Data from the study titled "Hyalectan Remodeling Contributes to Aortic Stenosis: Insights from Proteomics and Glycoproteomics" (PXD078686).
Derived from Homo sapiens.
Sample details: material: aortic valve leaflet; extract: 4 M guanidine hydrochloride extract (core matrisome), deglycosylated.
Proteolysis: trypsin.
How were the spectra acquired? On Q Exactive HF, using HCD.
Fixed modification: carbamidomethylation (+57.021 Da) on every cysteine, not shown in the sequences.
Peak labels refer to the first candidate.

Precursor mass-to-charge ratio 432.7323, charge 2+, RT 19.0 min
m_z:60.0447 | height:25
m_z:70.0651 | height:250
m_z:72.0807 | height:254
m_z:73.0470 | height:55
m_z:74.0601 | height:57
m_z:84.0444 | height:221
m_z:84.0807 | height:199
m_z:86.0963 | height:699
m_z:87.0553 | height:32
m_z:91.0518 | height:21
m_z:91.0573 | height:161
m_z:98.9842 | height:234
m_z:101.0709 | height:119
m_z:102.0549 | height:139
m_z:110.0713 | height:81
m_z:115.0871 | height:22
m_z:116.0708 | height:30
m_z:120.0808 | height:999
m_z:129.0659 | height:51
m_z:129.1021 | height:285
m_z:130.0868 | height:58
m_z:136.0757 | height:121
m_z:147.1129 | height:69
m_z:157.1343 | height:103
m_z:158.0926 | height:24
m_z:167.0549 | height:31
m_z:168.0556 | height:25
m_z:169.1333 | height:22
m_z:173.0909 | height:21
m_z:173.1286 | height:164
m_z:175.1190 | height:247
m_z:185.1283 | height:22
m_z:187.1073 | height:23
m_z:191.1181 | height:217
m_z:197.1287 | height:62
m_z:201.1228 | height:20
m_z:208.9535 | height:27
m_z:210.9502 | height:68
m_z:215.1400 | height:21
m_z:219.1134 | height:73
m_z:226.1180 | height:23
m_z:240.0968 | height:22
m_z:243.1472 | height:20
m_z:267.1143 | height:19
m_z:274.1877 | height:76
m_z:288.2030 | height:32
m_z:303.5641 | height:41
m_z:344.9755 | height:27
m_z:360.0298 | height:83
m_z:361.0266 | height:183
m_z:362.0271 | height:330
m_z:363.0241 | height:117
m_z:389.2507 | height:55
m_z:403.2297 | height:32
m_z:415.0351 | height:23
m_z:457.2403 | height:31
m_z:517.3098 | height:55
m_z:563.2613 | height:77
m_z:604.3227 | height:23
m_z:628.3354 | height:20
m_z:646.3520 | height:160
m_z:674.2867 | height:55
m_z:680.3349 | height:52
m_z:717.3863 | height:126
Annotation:
ion	m/z
y1 +R	175.12
y2 +L	288.20
y3 +T	389.25
y4 +Q	517.31
y5 +E	646.35
y6 +A	717.39
b2 +FA	219.11
y1-17	158.09
y5-18	628.34
a2	191.12
immonium T	74.06
immonium E-18	84.04
immonium L/I	86.10
immonium Q	101.07
immonium E	102.05
immonium F	120.08
Candidate: FAEQTLR (high)
PTMs: none
Molecular formula: C38H61N11O12
Matched intensity: 46%
Neutral mass: 863.450 Da